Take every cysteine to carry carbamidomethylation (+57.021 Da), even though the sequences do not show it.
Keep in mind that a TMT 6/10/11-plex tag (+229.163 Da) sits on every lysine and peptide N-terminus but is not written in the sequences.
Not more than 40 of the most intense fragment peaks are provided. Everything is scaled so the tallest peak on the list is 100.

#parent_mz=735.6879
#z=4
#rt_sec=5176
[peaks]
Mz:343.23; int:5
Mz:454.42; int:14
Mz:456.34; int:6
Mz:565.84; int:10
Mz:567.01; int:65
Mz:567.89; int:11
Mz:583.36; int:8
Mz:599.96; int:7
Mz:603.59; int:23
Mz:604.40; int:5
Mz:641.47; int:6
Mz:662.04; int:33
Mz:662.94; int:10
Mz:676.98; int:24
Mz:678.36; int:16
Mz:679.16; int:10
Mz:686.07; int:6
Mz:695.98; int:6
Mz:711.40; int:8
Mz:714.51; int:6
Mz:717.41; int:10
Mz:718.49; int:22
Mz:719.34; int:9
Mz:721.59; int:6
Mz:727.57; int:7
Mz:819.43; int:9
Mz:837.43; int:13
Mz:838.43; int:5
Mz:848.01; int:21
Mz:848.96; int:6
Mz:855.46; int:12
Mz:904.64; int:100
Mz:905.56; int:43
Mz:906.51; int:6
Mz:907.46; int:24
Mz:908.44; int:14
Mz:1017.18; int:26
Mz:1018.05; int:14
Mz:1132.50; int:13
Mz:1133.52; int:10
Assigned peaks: 583.36 y(5), 711.40 y(6) +Q, 907.46 y(8) +PV, 454.42 y(8)(2+), 1132.50 y(11) +PGA, 567.01 y(11)(2+), 717.41 b(4), 662.04 b(7)(2+) +TFK, 848.01 b(11)(2+), 904.64 b(12)(2+) +I, 1017.18 b(15)(2+) +PGA, 908.44 y(8) M+1, 1133.52 y(11) M+1
Call: TCLITFKPGAFIPGAPVQPVVLR (high, 90%)
PTMs: only the fixed ones
Monoisotopic mass: 2938.7236 Da
Cleavages seen: 7 of 22
Organism: Homo sapiens
Precursor neutral mass: 2938.722 Da

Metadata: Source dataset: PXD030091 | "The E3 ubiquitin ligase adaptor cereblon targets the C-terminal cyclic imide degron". Species in the dataset: Homo sapiens and Bos taurus. The study maps C-terminal cyclic imide post-translational modifications in proteins and tests whether the E3 ligase adaptor cereblon recognises them as degrons. Proteomes of tissues (red blood cells, bovine lens) and human cell lines were profiled by TMT-labelled quantitative proteomics to see how cereblon regulates these modifications globally. Digest: trypsin. The instrument in this experiment was Orbitrap Fusion Lumos; ions were fragmented by CID. Low-resolution MS/MS; allow 0.5 m/z on fragment masses.